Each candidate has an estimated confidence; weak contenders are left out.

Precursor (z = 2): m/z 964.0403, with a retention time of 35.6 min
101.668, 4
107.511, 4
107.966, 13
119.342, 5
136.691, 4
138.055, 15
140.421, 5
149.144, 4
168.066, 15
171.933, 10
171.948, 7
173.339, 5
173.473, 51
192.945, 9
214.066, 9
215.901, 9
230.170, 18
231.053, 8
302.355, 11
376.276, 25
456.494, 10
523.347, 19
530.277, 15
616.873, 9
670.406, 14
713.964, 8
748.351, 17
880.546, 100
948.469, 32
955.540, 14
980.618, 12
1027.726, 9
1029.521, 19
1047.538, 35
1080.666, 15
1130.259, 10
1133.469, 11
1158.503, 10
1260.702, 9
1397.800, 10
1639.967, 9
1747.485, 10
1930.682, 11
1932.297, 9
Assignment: (tmt)-ANDSMVTVPLFFK(tmt) 0.99
Modifications: a TMT 6/10/11-plex tag on the N-terminus and a TMT 6/10/11-plex tag on K13 | Formula: C84[13C]8H145N17[15N]2O23S | Calculated monoisotopic mass: 1926.0691 Da | Precursor error: -1.6 ppm | Bonds covered: 8 of 12 | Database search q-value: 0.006 | Species: Chlamydomonas reinhardtii | Observed mass: 1926.066 Da | Order taken from the database: A1-D3, S4-M5, P9-L10
Fragment ions:
101.668, 4 <?>
107.511, 4 <?>
107.966, 13 <?>
119.342, 5 <?>
136.691, 4 <?>
138.055, 15 <?>
140.421, 5 <?>
149.144, 4 <?>
168.066, 15 <?>
171.933, 10 <?>
171.948, 7 <?>
173.339, 5 <?>
173.473, 51 <?>
192.945, 9 <?>
214.066, 9 <?>
215.901, 9 <?>
230.170, 18 <tag ion>
231.053, 8 <?>
302.355, 11 <?>
376.276, 25 <y1>
456.494, 10 <?>
523.347, 19 <y2>
530.277, 15 <b3>
616.873, 9 <?>
670.406, 14 <y3>
713.964, 8 <?>
748.351, 17 <b5>
880.546, 100 <y5>
948.469, 32 <b7>
955.540, 14 <precursor-NH3²⁺>
980.618, 12 <?>
1027.726, 9 <?>
1029.521, 19 <b8-H2O>
1047.538, 35 <b8>
1080.666, 15 <y7>
1130.259, 10 <?>
1133.469, 11 <?>
1158.503, 10 <?>
1260.702, 9 <?>
1397.800, 10 <y10>
1639.967, 9 <?>
1747.485, 10 <?>
1930.682, 11 <?>
1932.297, 9 <?>

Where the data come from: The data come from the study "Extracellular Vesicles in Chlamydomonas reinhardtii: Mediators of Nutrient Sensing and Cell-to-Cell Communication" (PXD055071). Sample from Chlamydomonas reinhardtii. Conditions of this sample: material: extracellular vesicles from culture medium. Protease used: trypsin. Note that the data were acquired on Orbitrap Fusion with HCD fragmentation.